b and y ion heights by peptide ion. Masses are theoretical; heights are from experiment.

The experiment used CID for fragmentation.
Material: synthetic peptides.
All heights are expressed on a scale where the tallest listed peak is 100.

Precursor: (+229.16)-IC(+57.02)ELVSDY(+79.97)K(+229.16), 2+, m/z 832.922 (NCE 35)
343.254 26 [b1]
376.276 18 [y1]
503.285 10 [b2]
619.305 96 [y2]
632.328 46 [b3]
734.332 25 [y3]
745.412 59 [b4]
821.364 48 [y4]
844.480 51 [b5]
920.433 27 [y5]
931.512 10 [b6]
1033.517 28 [y6]
1046.539 100 [b7]
1162.559 3 [y7]
1289.569 7 [b8]
1322.590 11 [y8]

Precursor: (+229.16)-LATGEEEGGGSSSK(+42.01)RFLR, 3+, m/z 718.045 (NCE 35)
288.203 4 [y2]
343.254 15 [b1]
381.243 1 [y5(2+)]
414.291 16 [b2]
424.759 2 [y6(2+)]
435.271 12 [y3]
468.275 5 [y7(2+)]
511.791 4 [y8(2+)]
515.339 14 [b3]
540.301 4 [y9(2+)]
568.812 4 [y10(2+)]
572.361 12 [b4]
591.373 1 [y4]
597.323 100 [y11(2+)]
661.844 39 [y12(2+)]
701.403 55 [b5]
726.365 19 [y13(2+)]
761.478 2 [y5]
781.381 1 [b14(2+)]
790.887 5 [y14(2+)]
819.398 18 [y15(2+)]
830.446 49 [b6]
848.510 4 [y6]
859.431 22 [b15(2+)]
869.921 14 [y16(2+)]
905.440 61 [y17(2+)]
932.966 18 [b16(2+)]
935.542 2 [y7]
959.488 35 [b7]
989.508 60 [b17(2+)]
1016.510 7 [b8]
1073.531 5 [b9]
1130.553 4 [b10]
1193.639 2 [y11]
1217.585 2 [b11]

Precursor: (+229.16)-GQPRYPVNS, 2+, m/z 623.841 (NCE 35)
220.093 3 [y2]
287.192 6 [b1]
334.706 14 [b4(2+)]
415.250 21 [b2]
416.214 18 [y4]
416.719 3 [y7(2+)]
464.764 4 [b6(2+)]
480.749 5 [y8(2+)]
512.303 2 [b3]
514.298 16 [b7(2+)]
571.319 100 [b8(2+)]
579.277 13 [y5]
668.404 9 [b4]
831.467 4 [b5]
832.431 26 [y7]
960.490 4 [y8]
1027.589 6 [b7]

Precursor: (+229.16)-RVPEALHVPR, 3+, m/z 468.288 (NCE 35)
175.119 42 [y1]
186.124 2 [y3(2+)]
193.639 13 [b1(2+)]
243.174 6 [b2(2+)]
254.653 41 [y4(2+)]
272.172 28 [y2]
291.700 7 [b3(2+)]
311.195 10 [y5(2+)]
346.714 11 [y6(2+)]
356.221 61 [b4(2+)]
371.240 40 [y3]
386.271 18 [b1]
391.740 32 [b5(2+)]
411.235 25 [y7(2+)]
448.282 81 [b6(2+)]
459.761 66 [y8(2+)]
485.340 6 [b2]
508.299 72 [y4]
509.296 30 [y9(2+)]
516.811 97 [b7(2+)]
566.345 100 [b8(2+)]
582.393 5 [b3]
614.872 65 [b9(2+)]
621.383 18 [y5]
692.420 29 [y6]
711.435 6 [b4]
782.472 7 [b5]
821.463 3 [y7]
895.556 13 [b6]
918.516 7 [y8]
1017.584 2 [y9]
1032.615 2 [b7]

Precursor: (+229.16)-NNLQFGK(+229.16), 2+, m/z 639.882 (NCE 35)
344.213 35 [b1]
376.276 34 [y1]
411.258 4 [y5(2+)]
433.297 72 [y2]
458.256 67 [b2]
468.279 5 [y6(2+)]
571.340 64 [b3]
580.366 100 [y3]
699.399 80 [b4]
708.424 72 [y4]
821.508 44 [y5]
846.467 37 [b5]
903.489 17 [b6]
935.551 45 [y6]